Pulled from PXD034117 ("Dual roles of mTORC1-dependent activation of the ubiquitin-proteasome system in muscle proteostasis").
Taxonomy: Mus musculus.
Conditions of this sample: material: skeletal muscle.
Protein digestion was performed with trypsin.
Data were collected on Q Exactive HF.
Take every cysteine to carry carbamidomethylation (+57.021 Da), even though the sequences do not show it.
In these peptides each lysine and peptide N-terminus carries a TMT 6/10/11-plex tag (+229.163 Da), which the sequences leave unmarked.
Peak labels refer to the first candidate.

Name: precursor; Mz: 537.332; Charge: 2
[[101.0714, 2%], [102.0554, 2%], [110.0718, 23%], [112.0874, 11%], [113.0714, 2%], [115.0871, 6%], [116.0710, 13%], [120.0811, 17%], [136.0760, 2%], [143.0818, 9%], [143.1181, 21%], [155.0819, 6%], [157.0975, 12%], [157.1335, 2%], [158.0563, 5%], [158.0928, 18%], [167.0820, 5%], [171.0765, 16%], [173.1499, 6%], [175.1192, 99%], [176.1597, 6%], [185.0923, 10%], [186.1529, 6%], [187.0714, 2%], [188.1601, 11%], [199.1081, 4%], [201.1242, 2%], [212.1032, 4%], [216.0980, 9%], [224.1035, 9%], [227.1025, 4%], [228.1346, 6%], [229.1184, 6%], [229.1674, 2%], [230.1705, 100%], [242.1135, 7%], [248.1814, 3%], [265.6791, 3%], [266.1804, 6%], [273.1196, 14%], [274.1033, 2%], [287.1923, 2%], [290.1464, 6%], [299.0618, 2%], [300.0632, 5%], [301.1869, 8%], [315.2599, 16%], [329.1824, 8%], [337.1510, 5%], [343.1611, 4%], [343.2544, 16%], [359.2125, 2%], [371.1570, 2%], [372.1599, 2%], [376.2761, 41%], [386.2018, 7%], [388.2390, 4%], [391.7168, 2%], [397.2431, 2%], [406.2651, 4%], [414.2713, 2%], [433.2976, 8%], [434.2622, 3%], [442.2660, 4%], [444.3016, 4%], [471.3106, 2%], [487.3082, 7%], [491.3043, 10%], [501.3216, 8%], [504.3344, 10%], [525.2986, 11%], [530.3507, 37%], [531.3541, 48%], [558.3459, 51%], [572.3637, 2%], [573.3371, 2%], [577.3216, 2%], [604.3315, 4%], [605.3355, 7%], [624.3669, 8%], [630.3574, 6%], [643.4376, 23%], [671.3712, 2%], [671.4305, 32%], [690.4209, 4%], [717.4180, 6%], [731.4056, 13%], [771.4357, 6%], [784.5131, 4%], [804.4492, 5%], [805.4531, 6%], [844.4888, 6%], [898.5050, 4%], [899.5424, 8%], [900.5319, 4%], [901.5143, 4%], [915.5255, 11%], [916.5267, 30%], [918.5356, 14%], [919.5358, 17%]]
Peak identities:
  175.1192 y1 +R
  290.1464 y2 +D
  573.3371 y5 +GLL
  630.3574 y6 +G
  731.4056 y7 +T
  343.2544 b1 +L
  444.3016 b2 +T
  501.3216 b3 +G
  558.3459 b4 +G
  671.4305 b5 +L
  784.5131 b6 +L
  899.5424 b7 +D
  158.0928 y1-17
  273.1196 y2-17
  386.2018 y3-17
  315.2599 a1
  530.3507 a4
  643.4376 a5
  216.0980 internal TGG
  228.1346 internal GGL
  329.1824 internal TGGL
  112.0874 imm(R-17)
  230.1705 tag ion
Top candidate: LTGGLLDR (confidence 99%)
Share of listed intensity explained: 47%
Backbone bonds with an ion: 7 of 7
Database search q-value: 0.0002
Protein: Ankyrin-3 (Ank3, G5E8K5)
Neutral mass: 1072.649 Da
Stretches of unproven order: none